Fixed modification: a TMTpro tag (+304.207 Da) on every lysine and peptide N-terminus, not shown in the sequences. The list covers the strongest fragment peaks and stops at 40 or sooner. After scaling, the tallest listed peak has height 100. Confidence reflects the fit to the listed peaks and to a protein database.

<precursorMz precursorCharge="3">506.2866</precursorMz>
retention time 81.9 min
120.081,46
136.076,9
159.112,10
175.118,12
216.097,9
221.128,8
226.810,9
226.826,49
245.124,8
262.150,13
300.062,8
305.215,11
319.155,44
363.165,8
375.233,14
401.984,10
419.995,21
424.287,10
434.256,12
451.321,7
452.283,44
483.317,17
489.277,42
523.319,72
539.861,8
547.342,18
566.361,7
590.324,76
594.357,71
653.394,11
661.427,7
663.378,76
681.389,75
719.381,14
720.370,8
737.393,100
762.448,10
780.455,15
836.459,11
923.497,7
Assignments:
175.118: y_1
262.150: y_2
375.233: y_3
489.277: y_4
590.324: y_5
737.393: y_6
836.459: y_7
923.497: y_8
452.283: b_1
523.319: b_2
594.357: b_3
681.389: b_4
780.455: b_5
245.124: y_2-NH3
719.381: y_6-H2O
720.370: y_6-NH3
663.378: b_4-H2O
762.448: b_5-H2O
424.287: a_1
566.361: a_3
653.394: a_4
216.097: internal TN
363.165: internal FTN
120.081: Imm-F
305.215: tag ion
Top candidate: FAASVFTNLSR
How sure: confident
Close rivals: none
Formula: C63[13C]7H110N16[15N]2O19 | Mass error: +0.6 ppm | Share of listed intensity explained: 77% | Cleavages seen: 10 of 10 | Neutral mass: 1515.838 Da | Residues the ladder does not order: none

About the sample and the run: Enzymatic digestion was performed using trypsin. The instrument in this experiment was Orbitrap Fusion Lumos.